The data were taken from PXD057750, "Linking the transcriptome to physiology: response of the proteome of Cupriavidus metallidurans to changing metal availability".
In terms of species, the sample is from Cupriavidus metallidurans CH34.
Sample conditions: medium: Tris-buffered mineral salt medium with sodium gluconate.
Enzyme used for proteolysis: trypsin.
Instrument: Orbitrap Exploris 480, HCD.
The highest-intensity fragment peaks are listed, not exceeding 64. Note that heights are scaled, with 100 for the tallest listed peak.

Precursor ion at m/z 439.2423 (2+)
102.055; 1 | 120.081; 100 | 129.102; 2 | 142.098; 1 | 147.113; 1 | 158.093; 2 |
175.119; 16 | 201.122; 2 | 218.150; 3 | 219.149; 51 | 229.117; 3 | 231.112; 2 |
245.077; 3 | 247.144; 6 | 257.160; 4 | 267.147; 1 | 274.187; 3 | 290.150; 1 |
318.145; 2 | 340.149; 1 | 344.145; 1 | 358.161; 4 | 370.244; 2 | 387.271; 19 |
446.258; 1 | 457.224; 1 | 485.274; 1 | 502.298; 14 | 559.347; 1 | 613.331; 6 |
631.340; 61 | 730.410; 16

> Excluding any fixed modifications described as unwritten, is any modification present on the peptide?
No modifications to list.

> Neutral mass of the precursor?
Neutral mass: 876.470 Da; formula: (m/z − 1.00728) × 2.

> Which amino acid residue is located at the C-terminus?
Arginine, i.e. R.

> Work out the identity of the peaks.
y1 +R at 175.12; y2 +V at 274.19; y3 +L at 387.27; y4 +D at 502.30; y5 +E at 631.34; y6 +V at 730.41; b2 +FV at 247.14; y1-NH3 at 158.09; y2-NH3 at 257.16; y3-NH3 at 370.24; y4-NH3 at 485.27; y5-H2O at 613.33; a2 at 219.15; internal VE-CO at 201.12; internal VE at 229.12; internal ED at 245.08; internal EDL-H2O at 340.15; internal VED at 344.15; internal EDL at 358.16; imm. E at 102.06; imm. F at 120.08

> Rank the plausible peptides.
* FVEDLVR (prob. 0.99)

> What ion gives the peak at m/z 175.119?
m/z 175.119 = y1; the last residue (R), charge 1+.

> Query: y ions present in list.
y1, y2, y3, y4, y5 and y6.

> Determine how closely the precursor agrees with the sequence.
theoretical_mz=439.2425; error=-0.5 ppm.